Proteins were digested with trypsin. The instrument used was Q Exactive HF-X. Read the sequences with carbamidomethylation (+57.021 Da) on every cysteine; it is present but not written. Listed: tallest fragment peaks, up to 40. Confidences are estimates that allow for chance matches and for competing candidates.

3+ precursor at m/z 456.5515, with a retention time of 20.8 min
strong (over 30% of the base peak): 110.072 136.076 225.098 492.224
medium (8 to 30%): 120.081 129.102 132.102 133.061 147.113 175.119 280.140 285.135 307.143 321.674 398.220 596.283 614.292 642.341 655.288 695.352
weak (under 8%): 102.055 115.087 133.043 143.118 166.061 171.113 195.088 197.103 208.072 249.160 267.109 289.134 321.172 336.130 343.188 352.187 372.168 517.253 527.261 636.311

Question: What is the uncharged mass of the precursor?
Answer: 1366.633 Da, i.e. (m/z − 1.00728) × 3.

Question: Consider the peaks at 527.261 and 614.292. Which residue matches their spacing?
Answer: The match is serine (S): gap 87.031, residue mass 87.032.

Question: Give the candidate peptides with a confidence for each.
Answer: IFHESVYGQCK (99%)

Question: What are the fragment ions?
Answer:
147.11 y1
307.14 y2
492.22 y4
655.29 y5
398.22 b3
527.26 b4
614.29 b5
129.10 y1-H2O
289.13 y2-H2O
596.28 b5-H2O
695.35 b6-H2O
267.11 int. HE
285.14 int. FH
102.06 Imm-E
110.07 Imm-H
120.08 Imm-F
133.04 Imm-C(cam)
136.08 Imm-Y

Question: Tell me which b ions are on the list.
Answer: b3, b4 and b5.

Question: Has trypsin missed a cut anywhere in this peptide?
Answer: Missed sites: 0.

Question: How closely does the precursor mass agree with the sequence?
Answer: Calc. m/z 456.5519, error -0.9 ppm.

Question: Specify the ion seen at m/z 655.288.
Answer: At m/z 655.288: y5, corresponding to the last 5 residues (YGQCK), charge 1+.